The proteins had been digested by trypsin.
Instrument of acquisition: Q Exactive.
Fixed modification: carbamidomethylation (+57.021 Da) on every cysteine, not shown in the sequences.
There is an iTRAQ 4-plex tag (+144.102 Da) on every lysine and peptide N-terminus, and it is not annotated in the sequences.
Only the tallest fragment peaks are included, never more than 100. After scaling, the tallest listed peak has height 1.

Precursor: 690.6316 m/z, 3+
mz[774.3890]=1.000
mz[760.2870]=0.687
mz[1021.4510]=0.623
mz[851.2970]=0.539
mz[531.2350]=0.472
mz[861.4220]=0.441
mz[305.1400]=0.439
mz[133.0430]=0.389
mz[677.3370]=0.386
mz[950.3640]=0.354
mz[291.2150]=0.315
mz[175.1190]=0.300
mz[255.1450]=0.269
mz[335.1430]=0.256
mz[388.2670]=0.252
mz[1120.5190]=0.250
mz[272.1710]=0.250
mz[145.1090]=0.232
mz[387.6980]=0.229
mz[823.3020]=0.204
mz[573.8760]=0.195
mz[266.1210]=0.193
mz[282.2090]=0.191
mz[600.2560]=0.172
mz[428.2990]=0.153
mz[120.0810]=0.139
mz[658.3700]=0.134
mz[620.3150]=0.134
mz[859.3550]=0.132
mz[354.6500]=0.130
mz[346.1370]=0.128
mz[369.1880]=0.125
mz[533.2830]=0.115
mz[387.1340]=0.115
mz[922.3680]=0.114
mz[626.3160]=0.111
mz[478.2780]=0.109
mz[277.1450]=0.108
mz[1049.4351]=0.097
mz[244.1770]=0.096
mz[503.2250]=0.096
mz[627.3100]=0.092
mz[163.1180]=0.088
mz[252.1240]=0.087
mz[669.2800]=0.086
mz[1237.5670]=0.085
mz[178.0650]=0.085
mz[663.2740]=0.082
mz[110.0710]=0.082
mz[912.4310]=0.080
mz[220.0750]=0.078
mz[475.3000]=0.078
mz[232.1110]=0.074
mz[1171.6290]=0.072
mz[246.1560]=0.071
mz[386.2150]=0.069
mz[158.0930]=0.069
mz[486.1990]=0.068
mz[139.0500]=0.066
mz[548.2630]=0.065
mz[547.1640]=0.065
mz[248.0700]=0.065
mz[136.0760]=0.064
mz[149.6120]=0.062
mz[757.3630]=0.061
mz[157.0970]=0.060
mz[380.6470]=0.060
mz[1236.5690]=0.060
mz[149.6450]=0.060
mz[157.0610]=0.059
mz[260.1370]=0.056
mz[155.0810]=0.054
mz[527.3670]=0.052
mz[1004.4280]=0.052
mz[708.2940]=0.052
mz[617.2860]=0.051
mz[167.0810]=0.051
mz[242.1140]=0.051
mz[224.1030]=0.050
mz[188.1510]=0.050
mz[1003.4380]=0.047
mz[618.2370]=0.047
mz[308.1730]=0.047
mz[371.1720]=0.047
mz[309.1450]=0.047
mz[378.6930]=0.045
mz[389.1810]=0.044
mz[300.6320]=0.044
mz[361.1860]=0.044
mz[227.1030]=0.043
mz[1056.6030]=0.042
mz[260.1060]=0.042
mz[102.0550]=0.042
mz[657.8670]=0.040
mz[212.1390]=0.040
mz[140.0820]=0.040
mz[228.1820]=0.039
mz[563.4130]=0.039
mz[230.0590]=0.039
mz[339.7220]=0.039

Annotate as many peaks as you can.
  102.0550 E immonium
  120.0810 F immonium
  133.0430 C(cam) immonium
  145.1090 cleaved tag
  155.0810 internal PG
  158.0930 y1-17
  175.1190 y1
  220.0750 internal CS-28
  224.1030 internal SPG-18
  227.1030 internal PE
  230.0590 internal CS-18
  232.1110 internal CV-28
  242.1140 internal SPG
  248.0700 internal CS
  255.1450 y2-17
  260.1060 internal CV
  272.1710 y2
  277.1450 a1
  305.1400 b1
  369.1880 y3-17
  378.6930 y7-18^2
  386.2150 y3
  387.1340 internal PEC
  387.6980 y7^2
  389.1810 internal PGSF
  503.2250 internal PGSFN
  531.2350 b3
  533.2830 y4
  547.1640 internal PECC
  620.3150 y5
  677.3370 y6
  757.3630 y7-17
  774.3890 y7
  823.3020 a5
  851.2970 b5
  861.4220 y8
  922.3680 a6
  950.3640 b6
  1003.4380 y9-18
  1004.4280 y9-17
  1021.4510 y9
  1049.4351 b7
  1120.5190 y10

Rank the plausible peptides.
CPECCVVCSPGSFNPR, probability 99%

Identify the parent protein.
Zona pellucida-binding protein 1 (Zpbp, Q62522), residues 315 to 330.

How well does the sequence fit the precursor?
Compared with the calculated m/z (690.6309), the error amounts to +1.0 ppm.

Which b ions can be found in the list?
b1, b3, b5, b6 and b7.

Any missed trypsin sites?
None were missed.